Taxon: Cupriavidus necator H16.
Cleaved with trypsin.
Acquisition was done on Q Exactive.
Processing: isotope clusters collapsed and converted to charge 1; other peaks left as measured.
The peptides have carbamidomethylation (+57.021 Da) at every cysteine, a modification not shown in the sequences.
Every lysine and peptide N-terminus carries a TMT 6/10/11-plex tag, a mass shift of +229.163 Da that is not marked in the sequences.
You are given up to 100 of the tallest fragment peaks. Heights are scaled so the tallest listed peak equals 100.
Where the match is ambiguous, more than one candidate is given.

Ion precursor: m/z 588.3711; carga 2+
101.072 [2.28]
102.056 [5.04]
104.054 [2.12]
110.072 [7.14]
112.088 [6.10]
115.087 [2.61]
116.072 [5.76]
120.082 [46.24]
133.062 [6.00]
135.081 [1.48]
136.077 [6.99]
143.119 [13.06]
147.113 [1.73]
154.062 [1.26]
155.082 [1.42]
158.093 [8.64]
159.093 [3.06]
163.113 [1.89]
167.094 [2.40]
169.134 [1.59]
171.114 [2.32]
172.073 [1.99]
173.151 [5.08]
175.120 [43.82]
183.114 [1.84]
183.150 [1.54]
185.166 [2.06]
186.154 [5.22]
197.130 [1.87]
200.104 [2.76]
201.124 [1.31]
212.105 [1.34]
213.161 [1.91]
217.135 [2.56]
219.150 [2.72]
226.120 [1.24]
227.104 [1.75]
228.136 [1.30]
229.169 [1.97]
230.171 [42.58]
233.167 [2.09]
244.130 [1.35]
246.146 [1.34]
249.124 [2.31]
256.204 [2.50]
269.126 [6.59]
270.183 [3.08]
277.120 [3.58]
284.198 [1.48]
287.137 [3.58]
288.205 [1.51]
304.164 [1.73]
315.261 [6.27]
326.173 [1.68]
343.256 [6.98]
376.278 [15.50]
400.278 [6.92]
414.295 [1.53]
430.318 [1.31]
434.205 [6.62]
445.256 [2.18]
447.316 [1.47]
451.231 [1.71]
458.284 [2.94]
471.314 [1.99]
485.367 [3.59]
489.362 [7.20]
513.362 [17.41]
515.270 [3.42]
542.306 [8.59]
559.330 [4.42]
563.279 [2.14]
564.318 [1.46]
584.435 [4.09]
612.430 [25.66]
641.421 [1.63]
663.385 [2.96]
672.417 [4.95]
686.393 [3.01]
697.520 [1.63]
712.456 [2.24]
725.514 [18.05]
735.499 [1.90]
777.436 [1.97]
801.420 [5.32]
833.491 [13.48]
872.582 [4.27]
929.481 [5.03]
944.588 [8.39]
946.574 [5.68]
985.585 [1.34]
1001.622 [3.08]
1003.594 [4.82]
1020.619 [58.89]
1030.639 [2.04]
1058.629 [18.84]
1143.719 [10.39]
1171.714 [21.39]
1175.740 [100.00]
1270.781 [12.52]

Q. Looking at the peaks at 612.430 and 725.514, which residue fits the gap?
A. The residue matching the gap of 113.084 is leucine or isoleucine (L/I), residue mass 113.084.

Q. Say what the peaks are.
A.
* 102.056 = immonium E
* 112.088 = immonium R-17
* 120.082 = immonium F
* 158.093 = y1-17
* 175.120 = y1
* 230.171 = whole tag
* 270.183 = GLV internal
* 287.137 = y2-17
* 304.164 = y2
* 315.261 = a1
* 343.256 = b1
* 400.278 = b2
* 434.205 = y3-17
* 451.231 = y3
* 485.367 = a3
* 513.362 = b3
* 564.318 = y4
* 584.435 = a4
* 612.430 = b4
* 663.385 = y5
* 697.520 = a5
* 725.514 = b5
* 833.491 = y7
* 872.582 = b6
* 1001.622 = b7
* 1175.740 = precursor

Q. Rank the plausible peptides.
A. LGLVLFER
ID confidence: 0.99

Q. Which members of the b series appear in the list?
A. b1, b2, b3, b4, b5, b6 and b7.